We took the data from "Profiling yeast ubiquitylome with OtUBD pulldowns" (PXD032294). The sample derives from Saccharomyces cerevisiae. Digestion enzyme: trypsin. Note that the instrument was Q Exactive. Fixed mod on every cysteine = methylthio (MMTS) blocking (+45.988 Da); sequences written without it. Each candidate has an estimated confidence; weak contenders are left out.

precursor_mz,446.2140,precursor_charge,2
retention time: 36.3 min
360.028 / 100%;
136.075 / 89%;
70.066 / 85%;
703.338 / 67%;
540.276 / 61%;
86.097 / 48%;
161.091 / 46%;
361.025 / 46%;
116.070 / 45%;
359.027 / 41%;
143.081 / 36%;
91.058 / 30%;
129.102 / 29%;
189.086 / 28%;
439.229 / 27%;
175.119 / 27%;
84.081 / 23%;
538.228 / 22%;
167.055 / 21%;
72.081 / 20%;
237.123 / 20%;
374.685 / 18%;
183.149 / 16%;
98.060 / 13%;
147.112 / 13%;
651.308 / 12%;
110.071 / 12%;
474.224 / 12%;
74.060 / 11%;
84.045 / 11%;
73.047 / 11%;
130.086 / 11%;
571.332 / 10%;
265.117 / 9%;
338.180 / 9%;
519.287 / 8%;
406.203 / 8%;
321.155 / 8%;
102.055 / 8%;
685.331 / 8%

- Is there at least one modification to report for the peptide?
  No modifications to list.

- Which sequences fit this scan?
  STYTTYR (99%)

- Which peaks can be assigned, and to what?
  T immonium at 74.060, Y immonium at 136.075, a(2) at 161.091, y(1) at 175.119, b(2) at 189.086, y(2)-NH3 at 321.155, y(2) at 338.180, y(3) at 439.229, y(4) at 540.276, y(5)-H2O at 685.331, y(5) at 703.338

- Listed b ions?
  b2.